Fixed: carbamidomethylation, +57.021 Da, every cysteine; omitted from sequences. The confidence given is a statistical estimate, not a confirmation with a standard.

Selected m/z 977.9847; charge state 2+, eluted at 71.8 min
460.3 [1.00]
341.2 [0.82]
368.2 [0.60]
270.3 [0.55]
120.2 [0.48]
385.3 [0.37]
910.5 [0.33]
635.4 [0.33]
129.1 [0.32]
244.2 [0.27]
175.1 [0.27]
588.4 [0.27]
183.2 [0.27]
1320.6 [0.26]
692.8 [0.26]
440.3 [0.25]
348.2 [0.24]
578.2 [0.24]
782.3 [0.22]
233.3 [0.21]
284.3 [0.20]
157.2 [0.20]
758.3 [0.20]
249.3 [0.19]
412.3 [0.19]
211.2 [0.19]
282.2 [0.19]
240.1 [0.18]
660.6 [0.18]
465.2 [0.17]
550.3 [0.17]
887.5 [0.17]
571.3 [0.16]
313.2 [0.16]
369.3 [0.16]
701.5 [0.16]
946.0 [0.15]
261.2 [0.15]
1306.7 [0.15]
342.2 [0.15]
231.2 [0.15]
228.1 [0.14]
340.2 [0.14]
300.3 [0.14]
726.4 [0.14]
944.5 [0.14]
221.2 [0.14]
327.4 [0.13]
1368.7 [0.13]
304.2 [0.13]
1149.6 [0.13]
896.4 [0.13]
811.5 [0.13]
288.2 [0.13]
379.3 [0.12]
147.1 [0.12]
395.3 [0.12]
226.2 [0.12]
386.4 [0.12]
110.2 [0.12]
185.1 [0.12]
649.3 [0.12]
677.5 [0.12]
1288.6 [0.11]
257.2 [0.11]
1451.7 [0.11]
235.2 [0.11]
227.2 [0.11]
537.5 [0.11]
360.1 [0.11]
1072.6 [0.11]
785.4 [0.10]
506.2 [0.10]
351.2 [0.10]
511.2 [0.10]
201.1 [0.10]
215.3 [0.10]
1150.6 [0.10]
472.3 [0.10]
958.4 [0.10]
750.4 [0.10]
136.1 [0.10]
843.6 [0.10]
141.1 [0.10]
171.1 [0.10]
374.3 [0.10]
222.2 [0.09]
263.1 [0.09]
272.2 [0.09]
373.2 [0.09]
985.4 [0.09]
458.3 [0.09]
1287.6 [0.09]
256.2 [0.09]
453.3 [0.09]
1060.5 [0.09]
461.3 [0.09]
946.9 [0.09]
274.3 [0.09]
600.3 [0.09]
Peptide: [Gln->pyro-Glu]-QQQPLASFQNEIQPSTR
Certainty: near certain
Elemental formula: C84H131N25O29 | Mass error: +0.2 ppm | Intensity explained: 27% | Cleavages seen: 11 of 16 | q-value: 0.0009 | Precursor neutral mass: 1953.955 Da
Assignments:
| m/z | ion |
|---|---|
| 175.1 | y1 |
| 460.3 | y4 |
| 588.4 | y5 |
| 701.5 | y6 |
| 944.5 | y8 |
| 1072.6 | y9 |
| 1306.7 | y11 |
| 240.1 | b2 |
| 368.2 | b3 |
| 465.2 | b4 |
| 578.2 | b5 |
| 649.3 | b6 |
| 571.3 | y5-NH3 |
| 351.2 | b3-NH3 |
| 340.2 | a3 |
| 550.3 | a5 |
| 120.2 | Imm-F |
| 369.3 | b3 13C |
| 461.3 | y4 13C |

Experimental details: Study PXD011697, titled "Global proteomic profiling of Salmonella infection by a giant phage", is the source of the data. The biological material was derived from Salmonella phage SPN3US. Sample details: material: cells; medium: M9CA medium with glucose. The digesting enzyme was trypsin. Measured on Orbitrap Fusion Lumos. Fragment tolerance: 0.5 m/z.